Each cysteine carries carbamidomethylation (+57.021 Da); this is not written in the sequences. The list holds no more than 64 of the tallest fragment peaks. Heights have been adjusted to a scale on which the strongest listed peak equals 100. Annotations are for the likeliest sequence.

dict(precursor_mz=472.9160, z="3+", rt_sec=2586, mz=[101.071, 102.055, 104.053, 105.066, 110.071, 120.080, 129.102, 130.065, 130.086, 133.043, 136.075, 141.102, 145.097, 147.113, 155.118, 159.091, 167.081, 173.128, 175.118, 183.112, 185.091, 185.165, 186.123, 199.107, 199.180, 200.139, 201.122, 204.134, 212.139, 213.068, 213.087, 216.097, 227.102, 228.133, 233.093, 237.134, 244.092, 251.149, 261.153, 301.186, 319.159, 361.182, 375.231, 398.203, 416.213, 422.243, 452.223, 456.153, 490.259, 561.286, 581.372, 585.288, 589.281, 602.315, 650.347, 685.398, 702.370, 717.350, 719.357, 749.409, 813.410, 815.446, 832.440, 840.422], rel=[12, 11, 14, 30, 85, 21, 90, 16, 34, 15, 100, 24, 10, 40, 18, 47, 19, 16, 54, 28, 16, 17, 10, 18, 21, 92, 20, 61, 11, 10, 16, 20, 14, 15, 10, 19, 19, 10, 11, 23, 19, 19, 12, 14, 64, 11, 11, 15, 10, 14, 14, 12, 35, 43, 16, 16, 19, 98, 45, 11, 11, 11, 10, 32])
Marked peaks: 147.113 y1 +K, 204.134 y2 +G, 319.159 y3 +D, 416.213 y4 +P, 216.097 b2 +SQ, 452.223 b4 +VH, 589.281 b5 +H, 702.370 b6 +I, 815.446 b7 +I, 129.102 y1-H2O, 130.086 y1-NH3, 186.123 y2-H2O, 398.203 y4-H2O, 561.286 a5, 101.071 imm Q, 110.071 imm H, 159.091 imm W
Best hit: SQVHHIIWPDGK (very high, 99%)
Modified residues: none
Chemical formula: C65H97N19O17
Bonds covered: 9 of 11

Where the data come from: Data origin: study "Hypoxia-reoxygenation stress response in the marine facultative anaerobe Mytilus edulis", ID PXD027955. The sample was prepared from Mytilus edulis. The sample: material: digestive gland mitochondria; extract: phosphoprotein enrichment; treatment: normoxic control. Enzyme used for proteolysis: trypsin. Instrument = Q Exactive.